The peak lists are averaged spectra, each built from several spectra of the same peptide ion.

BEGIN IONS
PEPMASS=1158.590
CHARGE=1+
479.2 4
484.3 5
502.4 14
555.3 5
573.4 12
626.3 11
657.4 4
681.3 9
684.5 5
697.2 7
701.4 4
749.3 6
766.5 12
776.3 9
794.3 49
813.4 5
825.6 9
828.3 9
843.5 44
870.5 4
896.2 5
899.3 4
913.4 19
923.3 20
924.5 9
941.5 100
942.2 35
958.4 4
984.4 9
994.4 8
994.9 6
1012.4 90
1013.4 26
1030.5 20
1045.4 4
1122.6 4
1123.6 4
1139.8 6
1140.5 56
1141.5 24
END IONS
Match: ISDAAQAHFAK
Est. probability: 99%
Calculated monoisotopic mass: 1157.5829 Da
Matched intensity: 68%
Protein: Fe/S biogenesis protein NfuA (nfuA, P63020)
Location: 4-14
Protein's organism: Escherichia coli
Order taken from the database: I1-D3
Fragment ions: 941.5 b9; 1012.4 b10; 1140.5 prec-H2O; 794.3 b8; 843.5 y8; 1013.4 b10 isotope; 923.3 b9-H2O; 913.4 a9; 502.4 y4; 573.4 y5; 766.5 a8; 984.4 a10; 776.3 b8-H2O; 701.4 y6

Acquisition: The biological source of the sample is Escherichia coli. Fragmentation mode: CID. Expect fragment mass errors of up to 0.5 m/z.